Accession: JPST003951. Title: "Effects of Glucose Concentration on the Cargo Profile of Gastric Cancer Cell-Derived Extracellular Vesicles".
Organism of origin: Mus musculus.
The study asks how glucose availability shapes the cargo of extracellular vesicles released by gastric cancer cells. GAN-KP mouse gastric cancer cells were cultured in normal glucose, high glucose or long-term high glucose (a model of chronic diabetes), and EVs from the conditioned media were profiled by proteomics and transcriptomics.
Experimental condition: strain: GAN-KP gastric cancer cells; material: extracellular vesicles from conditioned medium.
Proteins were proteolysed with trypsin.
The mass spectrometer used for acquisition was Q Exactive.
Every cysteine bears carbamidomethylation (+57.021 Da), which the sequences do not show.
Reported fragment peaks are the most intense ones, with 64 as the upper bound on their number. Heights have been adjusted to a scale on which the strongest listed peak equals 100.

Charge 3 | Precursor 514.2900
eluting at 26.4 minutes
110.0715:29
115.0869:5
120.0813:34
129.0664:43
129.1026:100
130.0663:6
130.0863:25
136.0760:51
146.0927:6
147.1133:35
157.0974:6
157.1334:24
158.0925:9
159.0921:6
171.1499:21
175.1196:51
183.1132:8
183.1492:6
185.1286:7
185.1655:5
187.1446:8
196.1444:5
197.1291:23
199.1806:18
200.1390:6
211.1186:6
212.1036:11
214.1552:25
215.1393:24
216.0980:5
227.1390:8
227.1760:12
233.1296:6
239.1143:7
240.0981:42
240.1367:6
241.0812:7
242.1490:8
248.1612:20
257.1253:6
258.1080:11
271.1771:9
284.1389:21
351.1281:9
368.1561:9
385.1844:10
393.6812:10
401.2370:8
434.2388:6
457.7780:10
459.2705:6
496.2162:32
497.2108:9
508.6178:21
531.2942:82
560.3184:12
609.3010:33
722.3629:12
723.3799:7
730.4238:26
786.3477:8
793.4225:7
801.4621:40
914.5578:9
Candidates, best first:
  QQQEILAAKPWTK (prob. 99%)
Modified residues: none; Chemical formula: C70H113N19O20; Calculated monoisotopic mass: 1539.8409 Da; Precursor error: +4.7 ppm; Matched intensity: 47%; Source protein: COP9 signalosome complex subunit 5 (Cops5, O35864); Protein positions: 35-47; Organism: Mus musculus; Measured neutral mass: 1539.848 Da
Identified fragments:
mz,ion
147.1133,y1 +K
248.1612,y2 +T
434.2388,y3 +W
531.2942,y4 +P
730.4238,y6 +AK
801.4621,y7 +A
401.2370,y7++
457.7780,y8++ +L
257.1253,b2 +QQ
385.1844,b3 +Q
129.1026,y1-H2O
130.0863,y1-NH3
239.1143,b2-H2O
240.0981,b2-NH3
368.1561,b3-NH3
496.2162,b4-H2O
609.3010,b5-H2O
793.4225,b7-H2O
508.6178,parent-NH3+++
271.1771,internal AAK
159.0921,imm W